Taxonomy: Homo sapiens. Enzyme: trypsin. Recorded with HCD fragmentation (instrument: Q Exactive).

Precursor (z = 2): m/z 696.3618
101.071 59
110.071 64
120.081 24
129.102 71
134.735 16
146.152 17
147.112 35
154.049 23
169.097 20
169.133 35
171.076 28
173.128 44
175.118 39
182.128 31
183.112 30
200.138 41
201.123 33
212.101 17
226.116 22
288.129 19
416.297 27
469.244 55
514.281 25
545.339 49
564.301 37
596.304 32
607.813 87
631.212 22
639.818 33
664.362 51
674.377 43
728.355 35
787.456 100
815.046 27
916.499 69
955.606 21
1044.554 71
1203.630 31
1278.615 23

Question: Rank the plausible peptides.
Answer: ISM[+15.9949]QELEELRK [0.99]

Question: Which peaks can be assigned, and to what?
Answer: y6 (787.456); y8 (1044.554); y1-H2O (129.102); y7 (916.499); imm. Q (101.071); prec-CH4SO 2+ (664.362); y4 (545.339); a2 (173.128); y5 (674.377); y9-CH4SO 2+ (564.301); y1 (147.112); b2 (201.123); y10 2+ (639.818); y9 2+ (596.304); b2-H2O (183.112); y3 (416.297); y8-NH3 2+ (514.281); y10 (1278.615)

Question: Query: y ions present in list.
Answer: y1, y3, y4, y5, y6, y7, y8, y9 and y10.

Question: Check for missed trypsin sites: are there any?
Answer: The peptide has 1, after R10.